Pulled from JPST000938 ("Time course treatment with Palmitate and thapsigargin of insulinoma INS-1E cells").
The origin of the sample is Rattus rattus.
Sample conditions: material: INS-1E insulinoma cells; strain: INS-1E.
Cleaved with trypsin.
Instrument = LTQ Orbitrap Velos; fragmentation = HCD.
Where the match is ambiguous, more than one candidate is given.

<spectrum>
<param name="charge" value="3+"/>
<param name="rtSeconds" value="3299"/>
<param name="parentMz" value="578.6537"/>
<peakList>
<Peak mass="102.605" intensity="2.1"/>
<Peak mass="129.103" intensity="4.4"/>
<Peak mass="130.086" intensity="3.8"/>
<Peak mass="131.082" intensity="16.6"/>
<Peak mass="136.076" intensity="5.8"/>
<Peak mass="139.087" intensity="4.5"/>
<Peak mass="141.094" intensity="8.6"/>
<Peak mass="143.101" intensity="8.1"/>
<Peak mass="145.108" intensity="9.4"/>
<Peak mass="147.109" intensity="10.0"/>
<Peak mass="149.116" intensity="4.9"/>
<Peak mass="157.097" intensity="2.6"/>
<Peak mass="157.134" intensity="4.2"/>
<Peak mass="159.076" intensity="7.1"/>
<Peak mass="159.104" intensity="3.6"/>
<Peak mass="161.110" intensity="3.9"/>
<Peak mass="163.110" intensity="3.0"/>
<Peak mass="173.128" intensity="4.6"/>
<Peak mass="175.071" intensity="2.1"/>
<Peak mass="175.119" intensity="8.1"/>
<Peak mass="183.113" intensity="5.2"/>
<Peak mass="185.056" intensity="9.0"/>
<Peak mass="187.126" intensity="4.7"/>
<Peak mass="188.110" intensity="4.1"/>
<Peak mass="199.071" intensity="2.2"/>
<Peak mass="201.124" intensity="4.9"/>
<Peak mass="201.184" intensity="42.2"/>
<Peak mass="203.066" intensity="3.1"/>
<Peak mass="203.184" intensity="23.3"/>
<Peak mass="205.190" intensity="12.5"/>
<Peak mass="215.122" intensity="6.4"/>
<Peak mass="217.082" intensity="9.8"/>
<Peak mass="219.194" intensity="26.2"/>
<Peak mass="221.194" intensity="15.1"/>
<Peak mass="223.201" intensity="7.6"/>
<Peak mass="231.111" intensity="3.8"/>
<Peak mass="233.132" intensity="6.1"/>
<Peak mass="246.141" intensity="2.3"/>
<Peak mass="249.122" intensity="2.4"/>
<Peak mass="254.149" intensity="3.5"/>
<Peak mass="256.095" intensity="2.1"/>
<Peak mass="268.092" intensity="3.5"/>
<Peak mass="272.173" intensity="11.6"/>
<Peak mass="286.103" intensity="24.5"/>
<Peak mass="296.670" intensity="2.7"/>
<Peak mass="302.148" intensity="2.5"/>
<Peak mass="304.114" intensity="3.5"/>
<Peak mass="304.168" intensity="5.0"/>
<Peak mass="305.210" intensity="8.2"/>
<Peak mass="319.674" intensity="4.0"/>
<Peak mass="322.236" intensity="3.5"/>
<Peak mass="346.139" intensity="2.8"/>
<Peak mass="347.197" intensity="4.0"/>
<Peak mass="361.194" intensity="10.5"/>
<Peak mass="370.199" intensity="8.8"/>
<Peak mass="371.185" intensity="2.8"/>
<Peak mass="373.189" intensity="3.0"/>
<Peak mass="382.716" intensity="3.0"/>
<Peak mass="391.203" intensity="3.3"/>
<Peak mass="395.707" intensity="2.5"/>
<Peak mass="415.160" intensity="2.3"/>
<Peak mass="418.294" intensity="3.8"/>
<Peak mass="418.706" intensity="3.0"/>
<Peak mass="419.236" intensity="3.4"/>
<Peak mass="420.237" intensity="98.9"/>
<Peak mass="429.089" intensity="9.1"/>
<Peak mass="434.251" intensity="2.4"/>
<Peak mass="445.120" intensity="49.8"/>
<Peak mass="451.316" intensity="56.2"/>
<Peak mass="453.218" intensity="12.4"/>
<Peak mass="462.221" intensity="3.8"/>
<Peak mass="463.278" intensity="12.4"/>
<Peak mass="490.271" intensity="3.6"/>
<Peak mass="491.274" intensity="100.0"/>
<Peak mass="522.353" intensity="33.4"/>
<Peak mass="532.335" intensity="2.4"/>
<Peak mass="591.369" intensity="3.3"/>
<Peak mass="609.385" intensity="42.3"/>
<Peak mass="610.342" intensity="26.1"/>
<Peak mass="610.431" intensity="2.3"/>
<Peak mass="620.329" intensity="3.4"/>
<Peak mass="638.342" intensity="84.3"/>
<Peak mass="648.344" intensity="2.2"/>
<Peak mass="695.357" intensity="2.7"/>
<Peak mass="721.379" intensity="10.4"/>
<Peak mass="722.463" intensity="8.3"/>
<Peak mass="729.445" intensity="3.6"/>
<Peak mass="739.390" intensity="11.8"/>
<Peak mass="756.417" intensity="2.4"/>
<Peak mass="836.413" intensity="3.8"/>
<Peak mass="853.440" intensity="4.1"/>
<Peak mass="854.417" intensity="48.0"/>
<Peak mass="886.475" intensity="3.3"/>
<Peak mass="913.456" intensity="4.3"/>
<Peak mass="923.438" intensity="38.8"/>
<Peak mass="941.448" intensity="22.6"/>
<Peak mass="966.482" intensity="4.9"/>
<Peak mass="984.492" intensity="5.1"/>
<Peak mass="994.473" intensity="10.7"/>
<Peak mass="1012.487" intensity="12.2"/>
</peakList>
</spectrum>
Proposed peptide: (+304.21)-DAFTDSALSAK(+304.21)
Match confidence: 99%
Elemental formula: C62[13C]14H124N18[15N]2O25
Calculated mass: 1732.9457 Da
Measured neutral mass: 1732.939 Da
Peak identities: y1 at 451.32 | y2 at 522.35 | y3 at 609.39 | y4 at 722.46 | b1 at 420.24 | b2 at 491.27 | b3 at 638.34 | b4 at 739.39 | b5 at 854.42 | b6 at 941.45 | b7 at 1012.49 | y3-H2O at 591.37 | b3-H2O at 620.33 | b4-H2O at 721.38 | b5-H2O at 836.41 | b6-H2O at 923.44 | b7-H2O at 994.47 | a2 at 463.28 | a3 at 610.34 | a6 at 913.46 | a7 at 984.49 | internal SA-CO at 131.08 | internal SA at 159.08 | internal LS-CO at 173.13 | internal DS-CO at 175.07 | internal LS-H2O at 183.11 | internal DS-H2O at 185.06 | internal TD-H2O at 199.07 | internal LS at 201.12 | internal DS at 203.07 | internal TD at 217.08 | internal FT-H2O at 231.11 | internal FT at 249.12 | internal TDS-H2O at 286.10 | internal TDS at 304.11 | intact tag at 305.21